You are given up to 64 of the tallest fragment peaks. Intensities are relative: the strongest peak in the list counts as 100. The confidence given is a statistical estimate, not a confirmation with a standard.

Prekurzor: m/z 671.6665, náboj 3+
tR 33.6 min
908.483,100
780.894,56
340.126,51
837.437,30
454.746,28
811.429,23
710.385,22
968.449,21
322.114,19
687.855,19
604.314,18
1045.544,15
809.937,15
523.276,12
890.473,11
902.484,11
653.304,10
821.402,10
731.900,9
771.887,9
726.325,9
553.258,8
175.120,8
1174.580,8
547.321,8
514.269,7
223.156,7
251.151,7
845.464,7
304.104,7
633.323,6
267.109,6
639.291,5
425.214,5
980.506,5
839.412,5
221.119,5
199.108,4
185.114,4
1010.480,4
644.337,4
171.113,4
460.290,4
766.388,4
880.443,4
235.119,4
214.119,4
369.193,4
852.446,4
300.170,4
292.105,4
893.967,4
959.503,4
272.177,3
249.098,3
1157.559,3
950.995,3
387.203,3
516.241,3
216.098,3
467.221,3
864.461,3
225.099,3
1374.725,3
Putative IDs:
#1 DSHIWSIEHPTYSALTR 0.99
Error: +1.2 ppm
Explained intensity: 82%
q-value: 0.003
Precursor neutral mass: 2011.978 Da
Residues the ladder does not order: A14-T16
Ion assignments: 171.11 [int PT-CO], 175.12 [y1], 199.11 [int PT], 223.16 [int HI-CO], 225.10 [int SH], 235.12 [int HP], 249.10 [int EH-H2O], 251.15 [int HI], 267.11 [int EH], 272.18 [int IW-CO], 300.17 [int IW], 322.11 [b3-H2O], 340.13 [b3], 369.19 [int IWS-H2O], 387.20 [int IWS], 454.75 [y8++], 460.29 [y4], 514.27 [y9-H2O++], 523.28 [y9++], 547.32 [y5], 553.26 [b9++], 604.31 [y15+++], 633.32 [y16+++], 639.29 [b5], 644.34 [y11++], 687.86 [y12++], 710.39 [y6], 726.33 [b6], 771.89 [y13-H2O++], 780.89 [y13++], 811.43 [y7], 821.40 [b7-H2O], 837.44 [y14++], 839.41 [b7], 890.47 [y8-H2O], 908.48 [y8], 968.45 [b8], 1045.54 [y9], 1157.56 [y10-NH3], 1174.58 [y10]

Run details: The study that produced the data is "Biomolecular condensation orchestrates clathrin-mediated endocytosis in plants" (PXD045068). The specimen is from Arabidopsis thaliana. The sample was digested using trypsin. The data come from Q Exactive.